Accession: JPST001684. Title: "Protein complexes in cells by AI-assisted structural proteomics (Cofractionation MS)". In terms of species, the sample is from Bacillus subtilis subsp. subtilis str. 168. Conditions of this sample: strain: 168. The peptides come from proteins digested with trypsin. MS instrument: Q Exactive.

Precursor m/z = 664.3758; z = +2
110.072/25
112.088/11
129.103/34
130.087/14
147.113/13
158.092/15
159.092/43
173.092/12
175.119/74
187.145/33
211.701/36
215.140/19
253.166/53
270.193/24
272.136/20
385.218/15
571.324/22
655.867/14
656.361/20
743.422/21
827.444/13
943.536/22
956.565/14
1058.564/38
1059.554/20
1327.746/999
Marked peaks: 112.088 = immonium R-NH3, 158.092 = y_1-NH3, 175.119 = y_1, 253.166 = b_2-NH3, 270.193 = b_2, 272.136 = y_2-NH3, 385.218 = b_3, 655.867 = p-NH3++, 743.422 = y_6, 827.444 = b_7, 943.536 = y_8, 1058.564 = y_9, 1327.746 = p
Possible identities:
* LRDSLNQLVNR [0.99]
Elemental formula: C55H98N20O18
Calculated monoisotopic mass: 1326.7368 Da
Share of listed intensity explained: 81%
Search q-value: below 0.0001
Neutral mass: 1326.737 Da
Order taken from the database: L1-R2, S4-L5, N6-Q7, L8-N10